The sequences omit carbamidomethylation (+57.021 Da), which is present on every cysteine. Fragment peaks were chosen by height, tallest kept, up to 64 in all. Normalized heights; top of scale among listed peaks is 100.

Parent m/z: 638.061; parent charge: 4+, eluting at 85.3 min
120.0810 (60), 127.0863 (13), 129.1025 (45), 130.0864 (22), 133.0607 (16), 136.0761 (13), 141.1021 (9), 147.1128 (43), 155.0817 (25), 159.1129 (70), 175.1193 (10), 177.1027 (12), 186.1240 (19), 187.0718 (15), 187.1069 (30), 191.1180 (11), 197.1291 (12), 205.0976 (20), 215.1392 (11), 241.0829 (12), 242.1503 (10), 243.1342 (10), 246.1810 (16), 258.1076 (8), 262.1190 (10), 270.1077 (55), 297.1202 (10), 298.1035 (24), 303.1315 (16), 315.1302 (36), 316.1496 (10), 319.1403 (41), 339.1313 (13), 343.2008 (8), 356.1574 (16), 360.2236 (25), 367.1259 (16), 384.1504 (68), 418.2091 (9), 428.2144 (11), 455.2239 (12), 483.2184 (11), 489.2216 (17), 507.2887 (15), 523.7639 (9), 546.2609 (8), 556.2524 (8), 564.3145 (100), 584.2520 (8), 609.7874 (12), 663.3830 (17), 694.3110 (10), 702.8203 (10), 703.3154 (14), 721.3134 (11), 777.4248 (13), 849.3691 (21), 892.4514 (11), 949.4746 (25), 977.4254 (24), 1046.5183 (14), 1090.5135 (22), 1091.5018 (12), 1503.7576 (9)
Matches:
1. SVEMHHQQLQEGVPGDNVGFNVK (confidence 99%)
Share of listed intensity explained: 82%
Backbone bonds with an ion: 19 of 22
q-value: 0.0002
Protein match: Elongation factor 1-alpha (TEF1, A0A229Y823)
Position in protein: 290-312
Taxon: Aspergillus fumigatus
Precursor neutral mass: 2548.215 Da
Residues whose order the peaks leave open: S1-V2, M4-H5, E11-G12
Fragment annotation:
y5 564.3145
a2 159.1129
internal PGDN 384.1504
imm F 120.0810
internal PGD 270.1077
y1-H2O 129.1025
y1 147.1128
internal GFN 319.1403
internal QEG 315.1302
b2 187.1069
internal PG 155.0817
y3 360.2236
y9 949.4746
b8 977.4254
b9 1090.5135
y1-NH3 130.0864
b7 849.3691
internal GF 205.0976
y6 663.3830
b8²⁺ 489.2216
y2 246.1810
y4 507.2887
internal EG 187.0718
b12²⁺ M+1 703.3154
y10 1046.5183
y7 777.4248
internal PG-CO 127.0863
internal GF-CO 177.1027
b10²⁺ 609.7874
internal VP 197.1291
y8 892.4514
internal LQEG 428.2144
b6 721.3134
internal PGDNV 483.2184
internal QL 242.1503
b3 316.1496
b12-NH3²⁺ 694.3110
b12²⁺ 702.8203
internal FN 262.1190
internal QEG-H2O 297.1202
internal NVGF 418.2091
y10²⁺ 523.7639
b5 584.2520
internal QE 258.1076
y3-NH3 343.2008
a5 556.2524

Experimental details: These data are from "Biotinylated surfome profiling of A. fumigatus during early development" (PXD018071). Organism: Aspergillus fumigatus CEA10. The sample: strain: CEA10; extract: SDS buffer extract. Digest: trypsin. Recorded on Q Exactive HF.